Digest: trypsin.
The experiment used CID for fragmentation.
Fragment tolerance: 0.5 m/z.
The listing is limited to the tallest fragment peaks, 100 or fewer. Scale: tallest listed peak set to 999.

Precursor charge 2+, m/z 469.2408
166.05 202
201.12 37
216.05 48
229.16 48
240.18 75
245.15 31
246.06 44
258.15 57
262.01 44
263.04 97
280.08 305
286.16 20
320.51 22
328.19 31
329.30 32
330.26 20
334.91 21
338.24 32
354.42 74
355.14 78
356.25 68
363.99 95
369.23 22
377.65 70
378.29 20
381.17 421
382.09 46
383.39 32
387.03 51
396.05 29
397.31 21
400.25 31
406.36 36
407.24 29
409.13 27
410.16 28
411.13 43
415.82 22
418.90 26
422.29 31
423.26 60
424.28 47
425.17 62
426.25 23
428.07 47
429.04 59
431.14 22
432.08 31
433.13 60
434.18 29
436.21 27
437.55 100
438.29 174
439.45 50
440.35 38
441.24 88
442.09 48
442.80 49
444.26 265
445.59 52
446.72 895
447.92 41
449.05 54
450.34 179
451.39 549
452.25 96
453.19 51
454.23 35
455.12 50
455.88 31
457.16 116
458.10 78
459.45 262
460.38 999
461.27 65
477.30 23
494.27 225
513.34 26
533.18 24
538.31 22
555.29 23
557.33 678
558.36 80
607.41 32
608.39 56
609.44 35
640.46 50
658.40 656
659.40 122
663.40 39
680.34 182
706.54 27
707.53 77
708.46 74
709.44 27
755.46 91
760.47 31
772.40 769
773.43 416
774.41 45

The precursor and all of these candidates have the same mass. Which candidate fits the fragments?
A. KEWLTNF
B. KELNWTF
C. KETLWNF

A, KEWLTNF. The b and y ion matches total 12 for A, 6 for B and 8 for C.

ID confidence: 98%
Ions assigned:
  166.05 y1
  240.18 b2-H2O
  258.15 b2
  263.04 y2-NH3
  280.08 y2
  381.17 y3
  382.09 y3 M+1
  444.26 b3
  460.38 p-H2O^2
  494.27 y4
  557.33 b4
  558.36 b4 M+1
  658.40 b5
  659.40 b5 M+1
  680.34 y5
  755.46 b6-NH3
  772.40 b6
  773.43 b6 M+1